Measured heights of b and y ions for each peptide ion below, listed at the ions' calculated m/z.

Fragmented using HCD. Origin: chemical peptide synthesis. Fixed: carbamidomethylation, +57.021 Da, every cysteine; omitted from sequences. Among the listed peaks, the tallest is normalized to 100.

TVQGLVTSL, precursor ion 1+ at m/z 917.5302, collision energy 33
{132.102, 1} <y1>
{201.123, 42} <b2>
{219.134, 12} <y2>
{320.182, 12} <y3>
{329.182, 28} <b3>
{386.203, 100} <b4>
{419.250, 4} <y4>
{499.287, 44} <b5>
{598.356, 9} <b6>
{699.404, 14} <b7>
{717.414, 3} <y7>

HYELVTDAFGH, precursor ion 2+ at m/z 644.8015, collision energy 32
{156.077, 100} <y1>
{213.098, 81} <y2>
{301.130, 94} <b2>
{321.666, 1} <b5^2>
{360.167, 34} <y3>
{430.172, 24} <b3>
{431.204, 30} <y4>
{465.222, 1} <b8^2>
{543.256, 28} <b4>
{546.231, 14} <y5>
{642.325, 25} <b5>
{647.278, 33} <y6>
{743.372, 5} <b6>
{746.347, 20} <y7>
{858.399, 21} <b7>
{859.431, 25} <y8>
{929.436, 20} <b8>
{988.473, 40} <y9>
{1076.505, 9} <b9>
{1133.526, 18} <b10>
{1151.537, 32} <y10>

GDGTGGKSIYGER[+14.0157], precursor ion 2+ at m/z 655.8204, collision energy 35
{173.056, 8} <b2>
{189.135, 32} <y1>
{230.077, 15} <b3>
{375.199, 17} <y3>
{433.740, 5} <y7^2>
{490.762, 14} <y9^2>
{538.262, 42} <y4>
{541.285, 18} <y10^2>
{569.796, 40} <y11^2>
{651.346, 31} <y5>
{738.378, 100} <y6>
{866.473, 14} <y7>
{923.495, 25} <y8>
{980.516, 55} <y9>
{1081.564, 4} <y10>

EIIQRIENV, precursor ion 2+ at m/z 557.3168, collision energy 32
{118.086, 11} <y1>
{232.129, 13} <y2>
{243.134, 29} <b2>
{436.253, 4} <y7^2>
{630.357, 28} <y5>
{640.378, 18} <b5>
{753.462, 7} <b6>
{758.416, 66} <y6>
{871.500, 100} <y7>
{882.504, 18} <b7>
{996.547, 9} <b8>

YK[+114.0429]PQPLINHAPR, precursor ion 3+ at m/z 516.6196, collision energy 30
{136.074, 29} <immonium Y>
{175.119, 16} <y1>
{240.638, 5} <y4^2>
{272.172, 8} <y2>
{297.659, 4} <y5^2>
{316.164, 2} <b4^2>
{343.209, 10} <y3>
{354.201, 3} <y6^2>
{364.690, 10} <b5^2>
{406.208, 23} <b2>
{410.743, 3} <y7^2>
{421.232, 2} <b6^2>
{459.269, 56} <y8^2>
{480.268, 16} <y4>
{523.299, 5} <y9^2>
{571.825, 81} <y10^2>
{594.311, 30} <y5>
{631.320, 17} <b4>
{692.894, 4} <y11^2>
{707.395, 23} <y6>
{820.479, 6} <y7>
{841.457, 5} <b6>
{917.532, 100} <y8>

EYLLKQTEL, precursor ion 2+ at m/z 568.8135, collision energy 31
{132.102, 86} <y1>
{261.145, 9} <y2>
{293.113, 94} <b2>
{362.192, 6} <y3>
{406.197, 25} <b3>
{490.251, 11} <y4>
{618.346, 100} <y5>
{731.430, 60} <y6>
{775.435, 14} <b6>
{844.514, 41} <y7>
{876.483, 18} <b7>
{1005.525, 14} <b8>

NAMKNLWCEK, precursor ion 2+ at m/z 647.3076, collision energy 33
{147.113, 35} <y1>
{186.087, 96} <b2>
{276.155, 27} <y2>
{317.128, 53} <b3>
{429.718, 2} <b7^2>
{436.186, 84} <y3>
{445.223, 6} <b4>
{489.247, 28} <y7^2>
{509.733, 2} <b8^2>
{554.768, 46} <y8^2>
{559.266, 15} <b5>
{574.255, 4} <b9^2>
{590.286, 35} <y9^2>
{622.265, 71} <y4>
{672.350, 17} <b6>
{735.349, 36} <y5>
{849.392, 100} <y6>
{858.429, 8} <b7>
{977.487, 75} <y7>
{1018.460, 5} <b8>
{1108.528, 42} <y8>
{1147.502, 4} <b9>
{1179.565, 3} <y9>

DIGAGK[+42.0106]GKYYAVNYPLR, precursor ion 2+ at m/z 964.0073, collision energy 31
{175.119, 12} <y1>
{229.118, 11} <b2>
{286.140, 29} <b3>
{357.177, 8} <b4>
{385.256, 32} <y3>
{548.319, 13} <y4>
{584.304, 14} <b6>
{641.325, 4} <b7>
{643.848, 4} <y10^2>
{662.362, 29} <y5>
{672.359, 5} <y11^2>
{690.351, 3} <b13^2>
{757.412, 21} <y12^2>
{761.430, 21} <y6>
{785.922, 41} <y13^2>
{821.441, 22} <y14^2>
{832.468, 44} <y7>
{849.952, 79} <y15^2>
{906.494, 35} <y16^2>
{932.484, 15} <b9>
{995.531, 55} <y8>
{1095.547, 3} <b10>
{1158.594, 92} <y9>
{1286.689, 22} <y10>
{1343.711, 100} <y11>
{1513.816, 5} <y12>
{1570.838, 23} <y13>

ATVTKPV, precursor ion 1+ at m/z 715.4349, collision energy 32
{173.092, 22} <b2>
{215.139, 45} <y2>
{272.160, 17} <b3>
{343.234, 23} <y3>
{373.208, 100} <b4>
{444.282, 9} <y4>
{501.303, 9} <b5>